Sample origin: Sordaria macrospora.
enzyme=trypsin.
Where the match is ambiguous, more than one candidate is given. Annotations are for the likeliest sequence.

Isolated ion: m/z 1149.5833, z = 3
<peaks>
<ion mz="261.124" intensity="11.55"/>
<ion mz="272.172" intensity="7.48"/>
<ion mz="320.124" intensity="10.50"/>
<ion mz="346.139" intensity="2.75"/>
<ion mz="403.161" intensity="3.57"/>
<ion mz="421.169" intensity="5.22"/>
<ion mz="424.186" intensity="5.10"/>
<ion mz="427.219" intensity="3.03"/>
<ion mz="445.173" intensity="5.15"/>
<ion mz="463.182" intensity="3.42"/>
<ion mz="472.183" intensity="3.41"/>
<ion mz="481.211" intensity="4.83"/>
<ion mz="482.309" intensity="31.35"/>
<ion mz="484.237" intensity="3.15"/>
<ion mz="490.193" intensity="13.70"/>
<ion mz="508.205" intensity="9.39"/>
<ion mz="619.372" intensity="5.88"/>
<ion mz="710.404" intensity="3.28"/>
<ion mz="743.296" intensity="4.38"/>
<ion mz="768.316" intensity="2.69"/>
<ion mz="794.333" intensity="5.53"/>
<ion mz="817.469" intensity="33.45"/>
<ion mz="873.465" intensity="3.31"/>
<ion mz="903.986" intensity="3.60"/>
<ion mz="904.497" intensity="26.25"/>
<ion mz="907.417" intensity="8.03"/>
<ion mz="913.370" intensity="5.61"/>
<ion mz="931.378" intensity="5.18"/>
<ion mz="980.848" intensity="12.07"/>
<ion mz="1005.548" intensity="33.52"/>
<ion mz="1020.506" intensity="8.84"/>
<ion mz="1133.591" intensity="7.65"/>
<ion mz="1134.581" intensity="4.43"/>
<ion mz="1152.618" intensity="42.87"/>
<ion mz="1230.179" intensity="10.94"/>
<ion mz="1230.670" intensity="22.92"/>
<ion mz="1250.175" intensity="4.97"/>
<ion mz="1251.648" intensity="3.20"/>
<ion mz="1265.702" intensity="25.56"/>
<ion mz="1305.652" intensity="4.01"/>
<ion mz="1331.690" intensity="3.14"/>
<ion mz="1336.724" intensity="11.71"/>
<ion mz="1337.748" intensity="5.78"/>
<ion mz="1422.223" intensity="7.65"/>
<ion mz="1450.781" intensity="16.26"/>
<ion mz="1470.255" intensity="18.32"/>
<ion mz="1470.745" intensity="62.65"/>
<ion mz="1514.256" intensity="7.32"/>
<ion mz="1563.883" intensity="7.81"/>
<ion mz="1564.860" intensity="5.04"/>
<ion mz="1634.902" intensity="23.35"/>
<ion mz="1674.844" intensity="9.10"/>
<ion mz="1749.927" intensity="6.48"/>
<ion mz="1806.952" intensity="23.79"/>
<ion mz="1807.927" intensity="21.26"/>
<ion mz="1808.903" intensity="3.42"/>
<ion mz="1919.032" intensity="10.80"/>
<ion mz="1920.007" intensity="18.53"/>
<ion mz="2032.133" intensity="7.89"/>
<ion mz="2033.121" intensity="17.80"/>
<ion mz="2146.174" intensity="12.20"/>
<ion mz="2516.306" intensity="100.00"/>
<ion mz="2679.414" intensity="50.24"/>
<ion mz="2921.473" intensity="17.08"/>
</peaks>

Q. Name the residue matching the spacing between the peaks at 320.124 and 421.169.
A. Between the peaks lies a gap of 101.045, matching threonine (T), for which the residue mass is 101.048.

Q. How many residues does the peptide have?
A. Length: 32 residues.

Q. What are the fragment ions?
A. 272.172 (y2) | 482.309 (y4) | 619.372 (y5) | 817.469 (y7) | 904.497 (y8) | 1005.548 (y9) | 1152.618 (y10) | 1265.702 (y11) | 1336.724 (y12) | 1450.781 (y13) | 1563.883 (y14) | 1634.902 (y15) | 1749.927 (y16) | 1806.952 (y17) | 903.986 (y17^2) | 2033.121 (y19) | 1230.179 (y23^2) | 2679.414 (y25) | 1470.255 (y27^2) | 320.124 (b3) | 421.169 (b4) | 508.205 (b5) | 768.316 (b7) | 931.378 (b8) | 1250.175 (y24-NH3^2) | 1331.690 (y25-NH3^2) | 403.161 (b4-H2O) | 490.193 (b5-H2O) | 913.370 (b8-H2O) | 261.124 (internal PY) | 424.186 (internal PYY) | 427.219 (internal PSEI) | 481.211 (internal PYYG)

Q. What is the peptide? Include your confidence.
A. GFDTSPYYGPSEILLGDALNALFTSPTHPLPR (confidence 0.99)

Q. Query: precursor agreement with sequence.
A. The theoretical m/z is 1149.5804, which gives an error of +2.5 ppm.

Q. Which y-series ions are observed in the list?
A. y2, y4, y5, y7, y8, y9, y10, y11, y12, y13, y14, y15, y16, y17, y19, y23, y25 and y27.

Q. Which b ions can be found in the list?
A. b3, b4, b5, b7 and b8.

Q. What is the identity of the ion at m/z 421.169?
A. What appears at m/z 421.169 is b4, namely the first 4 residues (GFDT), charge 1+.